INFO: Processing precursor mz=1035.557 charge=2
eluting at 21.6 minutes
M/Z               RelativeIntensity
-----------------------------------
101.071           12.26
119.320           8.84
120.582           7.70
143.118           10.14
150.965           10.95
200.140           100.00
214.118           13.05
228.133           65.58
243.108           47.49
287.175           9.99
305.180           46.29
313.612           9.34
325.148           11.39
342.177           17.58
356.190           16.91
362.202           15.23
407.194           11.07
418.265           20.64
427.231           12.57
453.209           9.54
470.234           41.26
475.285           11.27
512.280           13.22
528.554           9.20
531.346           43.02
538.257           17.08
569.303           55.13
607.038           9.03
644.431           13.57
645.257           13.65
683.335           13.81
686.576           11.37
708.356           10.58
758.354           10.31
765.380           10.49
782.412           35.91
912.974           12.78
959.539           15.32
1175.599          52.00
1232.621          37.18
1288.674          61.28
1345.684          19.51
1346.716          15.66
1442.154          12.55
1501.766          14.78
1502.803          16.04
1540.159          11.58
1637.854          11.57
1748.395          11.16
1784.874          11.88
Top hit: [Carbamidomethyl]-GIQNVNVLSEDEALLLSAK
Assignment confidence: moderate
Precursor neutral mass: 2069.099 Da
Ion assignments:
ion	m/z
y3+	305.180
y4+	418.265
y5+	531.346
y6+	644.431
y9+	959.539
y11+	1175.599
b2+	228.133
b3+	356.190
b4+	470.234
b5+	569.303
b6+	683.335
b7+	782.412
y3-H2O+	287.175
y17-H2O++	912.974
b4-NH3+	453.209
b7-NH3+	765.380
a2+	200.140
int NV	214.118
int QN	243.108
int QNV	342.177
imm Q	101.071

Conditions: Organisms in this study: Dictyostelium discoideum and Salmonella enterica subsp. enterica serovar Typhimurium str. 14028S. Experimental condition: fraction: gel slice 4. Proteins were cut into peptides with trypsin. For these measurements the instrument was Q Exactive and fragmentation was done by HCD.